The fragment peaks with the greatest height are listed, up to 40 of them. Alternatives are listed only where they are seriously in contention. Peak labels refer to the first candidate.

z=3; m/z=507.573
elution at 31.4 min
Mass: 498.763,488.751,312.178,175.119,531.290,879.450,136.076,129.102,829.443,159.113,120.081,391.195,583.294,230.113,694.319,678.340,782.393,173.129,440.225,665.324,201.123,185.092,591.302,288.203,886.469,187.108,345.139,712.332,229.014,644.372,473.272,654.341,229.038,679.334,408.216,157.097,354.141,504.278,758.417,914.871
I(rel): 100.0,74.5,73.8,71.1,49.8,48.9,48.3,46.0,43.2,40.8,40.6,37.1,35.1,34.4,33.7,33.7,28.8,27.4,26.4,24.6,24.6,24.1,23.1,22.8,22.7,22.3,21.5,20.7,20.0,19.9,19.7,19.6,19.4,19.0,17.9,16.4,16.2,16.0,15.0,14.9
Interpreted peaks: y1+ +R = 175.119, y3+ +SE = 391.195, y4+ +I = 504.278, y5+ +S = 591.302, y6+ +S = 678.340, b7+ = 712.332, b7-H2O+ = 694.319
Proposed peptide: IHTTSDGMSSISER
Probability: 0.90
Modified residues: none | Chemical formula: C60H101N19O25S | Protein match: Neurobeachin (NBEA, Q8NFP9) | Position in protein: 1210-1223 | Order not shown by the fragments: I1-G7, S12-E13

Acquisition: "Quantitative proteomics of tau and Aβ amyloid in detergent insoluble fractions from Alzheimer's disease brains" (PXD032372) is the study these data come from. The sample derives from Homo sapiens. Sample details: material: frontal cortex; clinical group: Alzheimer's disease. Protease used: trypsin. Mass spectrometer: Orbitrap Eclipse. Fragmentation method: HCD.